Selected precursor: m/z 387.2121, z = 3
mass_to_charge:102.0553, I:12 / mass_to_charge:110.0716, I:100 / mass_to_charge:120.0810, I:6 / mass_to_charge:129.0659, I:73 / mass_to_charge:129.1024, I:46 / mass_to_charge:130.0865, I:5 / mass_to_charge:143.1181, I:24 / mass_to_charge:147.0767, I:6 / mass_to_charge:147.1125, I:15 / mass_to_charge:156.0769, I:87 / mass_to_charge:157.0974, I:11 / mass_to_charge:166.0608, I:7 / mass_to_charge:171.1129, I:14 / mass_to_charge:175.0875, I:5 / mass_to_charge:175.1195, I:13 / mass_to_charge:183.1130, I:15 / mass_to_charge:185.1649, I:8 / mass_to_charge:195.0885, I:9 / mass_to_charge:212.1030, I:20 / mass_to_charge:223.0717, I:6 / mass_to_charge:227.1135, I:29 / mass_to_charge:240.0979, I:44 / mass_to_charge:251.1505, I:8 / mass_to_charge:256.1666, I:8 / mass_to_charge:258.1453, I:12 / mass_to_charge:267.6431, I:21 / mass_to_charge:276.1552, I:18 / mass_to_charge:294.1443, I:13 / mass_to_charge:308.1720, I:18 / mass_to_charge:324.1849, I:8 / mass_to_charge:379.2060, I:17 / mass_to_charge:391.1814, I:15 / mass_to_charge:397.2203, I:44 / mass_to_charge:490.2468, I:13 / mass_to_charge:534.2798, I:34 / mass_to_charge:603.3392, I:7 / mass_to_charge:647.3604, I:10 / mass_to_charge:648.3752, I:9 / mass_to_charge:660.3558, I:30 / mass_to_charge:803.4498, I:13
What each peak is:
156.0769,y1
227.1135,y2
397.2203,y4
534.2798,y5
267.6431,y5^2
647.3604,y6
324.1849,y6^2
803.4498,y8
379.2060,y4-18
240.0979,b2-18
102.0553,a1
129.1024,internal VG-28
143.1181,internal GI-28
157.0974,internal VG
171.1129,internal GI
195.0885,internal HG
251.1505,internal IH
256.1666,internal VGV
308.1720,internal IHG
110.0716,immonium H
Leading candidate: EQVGVIHGIAH
Est. probability: 0.99
Other candidates: -
Formula: C51H82N16O15
Theoretical neutral mass: 1158.6146 Da
Error: -0.1 ppm
Bond coverage: 6 of 10
Protein: Enoyl-[acyl-carrier-protein] reductase [NADH] FabI (fabI, P54616)
Protein positions: 83-93
Taxon: Bacillus subtilis
Observed mass: 1158.614 Da
Termini: one end was not made by the enzyme

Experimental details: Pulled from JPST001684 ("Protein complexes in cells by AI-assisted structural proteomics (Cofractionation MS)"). Species: Bacillus subtilis subsp. subtilis str. 168. The sample: strain: 168. Digestion of the proteins employed trypsin. Instrument used: Q Exactive.